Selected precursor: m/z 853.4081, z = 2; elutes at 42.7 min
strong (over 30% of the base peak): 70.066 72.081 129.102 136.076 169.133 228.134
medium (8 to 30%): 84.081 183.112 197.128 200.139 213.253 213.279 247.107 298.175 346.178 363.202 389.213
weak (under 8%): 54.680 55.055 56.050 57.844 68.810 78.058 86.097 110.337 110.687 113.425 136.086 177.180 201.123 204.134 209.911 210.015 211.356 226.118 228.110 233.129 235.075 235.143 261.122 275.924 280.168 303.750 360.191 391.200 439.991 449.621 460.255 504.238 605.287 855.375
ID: AGVYPVTYSYTDGQGK (probable, 90%)
Mods: none
Molecular formula: C77H112N18O26
Error: +1.2 ppm
Share of listed intensity explained: 78%
Backbone bonds with an ion: 7 of 15
From protein: Contains 28 RHS repeats (RhsA) (R53137_KAKDMLNK_00832, A0ABM9MUM6)
Measured neutral mass: 1704.802 Da
Stretches of unproven order: A1-V3, P5-Y8, S9-Y10, G13-Q14, G15-K16
Peak annotations:
204.134	y2
389.213	y4
504.238	y5
605.287	y6
855.375	y8
228.134	b3
391.200	b4
129.102	y1-H2O
200.139	a3
363.202	a4
169.133	internal PV-CO
183.112	internal VT-H2O
197.128	internal PV
201.123	internal VT
233.129	internal YP-CO
261.122	internal YP
298.175	internal PVT
360.191	internal VYP
70.066	imm P
72.081	imm V
84.081	imm K-NH3
136.076	imm Y

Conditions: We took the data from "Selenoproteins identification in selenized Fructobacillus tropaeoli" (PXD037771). The sample analysed here came from Fructobacillus tropaeoli. Experimental condition: strain: CRL 2034; material: cell-free extract; medium: MRSf; time: 24 h growth; extract: size-exclusion chromatography selenium peak fraction, trypsin digest. Proteolysis was carried out with trypsin. The mass spectrometer used was Q Exactive HF, with HCD as the fragmentation method.